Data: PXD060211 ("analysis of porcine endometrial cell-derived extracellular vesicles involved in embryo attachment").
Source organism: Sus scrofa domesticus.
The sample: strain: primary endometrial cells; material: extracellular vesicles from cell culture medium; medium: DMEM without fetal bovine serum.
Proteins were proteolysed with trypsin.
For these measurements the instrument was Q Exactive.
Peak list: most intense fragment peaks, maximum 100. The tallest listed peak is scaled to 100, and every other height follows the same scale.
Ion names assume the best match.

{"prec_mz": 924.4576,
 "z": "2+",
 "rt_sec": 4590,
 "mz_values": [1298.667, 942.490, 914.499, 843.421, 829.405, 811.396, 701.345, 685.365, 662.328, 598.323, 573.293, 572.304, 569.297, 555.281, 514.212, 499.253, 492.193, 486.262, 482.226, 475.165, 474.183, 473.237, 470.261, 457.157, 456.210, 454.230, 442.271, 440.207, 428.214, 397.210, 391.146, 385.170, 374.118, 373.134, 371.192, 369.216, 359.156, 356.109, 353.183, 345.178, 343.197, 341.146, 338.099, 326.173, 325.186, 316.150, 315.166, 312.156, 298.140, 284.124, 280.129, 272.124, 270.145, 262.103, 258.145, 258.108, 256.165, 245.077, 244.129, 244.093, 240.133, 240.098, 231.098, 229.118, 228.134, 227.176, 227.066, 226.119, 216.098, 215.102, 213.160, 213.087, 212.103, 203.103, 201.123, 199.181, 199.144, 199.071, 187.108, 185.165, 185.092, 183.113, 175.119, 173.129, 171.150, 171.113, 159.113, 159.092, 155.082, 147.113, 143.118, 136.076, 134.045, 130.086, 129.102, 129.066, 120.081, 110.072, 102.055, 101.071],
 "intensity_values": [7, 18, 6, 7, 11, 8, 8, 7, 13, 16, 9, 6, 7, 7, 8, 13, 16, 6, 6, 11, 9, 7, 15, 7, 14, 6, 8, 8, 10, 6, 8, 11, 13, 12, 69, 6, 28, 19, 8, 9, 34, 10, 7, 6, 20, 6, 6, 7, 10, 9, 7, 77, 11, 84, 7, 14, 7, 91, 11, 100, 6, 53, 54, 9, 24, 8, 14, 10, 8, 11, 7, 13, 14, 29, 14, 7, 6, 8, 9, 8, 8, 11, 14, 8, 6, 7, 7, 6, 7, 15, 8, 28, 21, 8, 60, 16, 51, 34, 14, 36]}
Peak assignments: y1 +D at 134.045 | y2 +Q at 262.103 | y3 +E at 391.146 | y4 +T at 492.193 | b2 +VD at 215.102 | b3 +G at 272.124 | b4 +V at 371.192 | b5 +V at 470.261 | b6 +Q at 598.323 | b9 +SSG at 829.405 | b10 +I at 942.490 | y2-H2O at 244.093 | y2-NH3 at 245.077 | y3-H2O at 373.134 | y3-NH3 at 374.118 | y4-H2O at 474.183 | y4-NH3 at 475.165 | b4-H2O at 353.183 | b9-H2O at 811.396 | a2 at 187.108 | a3 at 244.129 | a4 at 343.197 | a10 at 914.499 | SGI-H2O internal at 240.133 | GVV internal at 256.165 | SGI internal at 258.145 | LDS-H2O internal at 298.140 | VQS internal at 315.166 | LDS internal at 316.150 | TEQ-H2O internal at 341.146 | SSGI internal at 345.178 | TEQ internal at 359.156 | immonium Q at 101.071 | immonium E at 102.055
Ranked matches:
1) VDGVVQSSGILDSVTEQD, very likely, 90%
Formula: C76H126N20O33 | Calculated mass: 1846.8796 Da | Error: +11.4 ppm | Share of listed intensity explained: 48% | Bond coverage: 11 of 17 | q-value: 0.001 | Specificity: one end was not made by the enzyme | Order not shown by the fragments: V1-D2, S7-G9, L11-V14